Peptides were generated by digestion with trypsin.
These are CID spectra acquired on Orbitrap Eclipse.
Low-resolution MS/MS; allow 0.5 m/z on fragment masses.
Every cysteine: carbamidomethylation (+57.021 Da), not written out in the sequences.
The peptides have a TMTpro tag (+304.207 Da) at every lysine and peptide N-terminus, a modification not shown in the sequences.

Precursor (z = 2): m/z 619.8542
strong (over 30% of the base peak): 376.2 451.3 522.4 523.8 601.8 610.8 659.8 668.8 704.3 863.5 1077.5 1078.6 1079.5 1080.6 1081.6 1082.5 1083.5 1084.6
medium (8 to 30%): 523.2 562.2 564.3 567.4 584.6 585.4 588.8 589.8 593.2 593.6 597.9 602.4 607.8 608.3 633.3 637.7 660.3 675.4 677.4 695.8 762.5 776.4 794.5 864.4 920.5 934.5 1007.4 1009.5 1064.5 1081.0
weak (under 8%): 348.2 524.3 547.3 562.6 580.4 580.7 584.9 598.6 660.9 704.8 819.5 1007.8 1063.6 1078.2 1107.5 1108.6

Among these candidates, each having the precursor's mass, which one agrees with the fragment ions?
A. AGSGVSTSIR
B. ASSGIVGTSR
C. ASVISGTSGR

C fits best.

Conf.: 99%
Peak assignments:
prec-H2O²⁺	610.8
y9	863.5
b1	376.2
b4	675.4
b9	1064.5
y6	564.3
b7	920.5
b3	562.2
y7-NH3	660.3
y7	677.4
y9 iso1	864.4
b5	762.5
y8	776.4
b8	1007.4
y6-NH3	547.3
b6	819.5
a1	348.2